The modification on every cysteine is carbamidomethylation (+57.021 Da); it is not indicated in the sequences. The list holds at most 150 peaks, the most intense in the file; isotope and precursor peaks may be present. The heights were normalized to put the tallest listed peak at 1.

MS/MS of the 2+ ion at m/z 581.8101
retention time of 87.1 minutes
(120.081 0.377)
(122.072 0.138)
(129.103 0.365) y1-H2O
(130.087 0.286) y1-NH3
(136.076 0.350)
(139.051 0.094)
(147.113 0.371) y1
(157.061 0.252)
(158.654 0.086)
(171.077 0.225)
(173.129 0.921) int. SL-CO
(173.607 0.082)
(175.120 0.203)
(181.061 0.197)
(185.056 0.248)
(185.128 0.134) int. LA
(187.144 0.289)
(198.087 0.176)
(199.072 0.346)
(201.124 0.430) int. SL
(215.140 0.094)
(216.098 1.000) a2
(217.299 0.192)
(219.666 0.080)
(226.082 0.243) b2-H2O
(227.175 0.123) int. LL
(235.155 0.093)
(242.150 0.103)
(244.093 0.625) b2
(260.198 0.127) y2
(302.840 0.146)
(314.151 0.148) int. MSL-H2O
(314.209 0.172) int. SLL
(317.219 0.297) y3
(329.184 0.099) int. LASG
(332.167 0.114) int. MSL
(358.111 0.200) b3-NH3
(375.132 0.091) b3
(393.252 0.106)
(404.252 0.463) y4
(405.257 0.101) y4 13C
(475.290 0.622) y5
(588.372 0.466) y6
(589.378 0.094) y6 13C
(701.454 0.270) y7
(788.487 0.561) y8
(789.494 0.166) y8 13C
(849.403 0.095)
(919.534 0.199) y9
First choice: NEMSLLASGLK
Match probability: 99%
Could also be: none
PTMs: none
Formula: C49H87N13O17S
Calculated monoisotopic mass: 1161.6064 Da
Species: Proteus mirabilis
Order not shown by the fragments: N1-E2

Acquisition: Species in the dataset: Candida albicans and Proteus mirabilis HI4320. Sample conditions: strain: HI4320; medium: KBM cell culture medium; treatment: none (unconditioned medium); time: 5 h. Digestion protease: trypsin. Spectrometer: Q Exactive HF.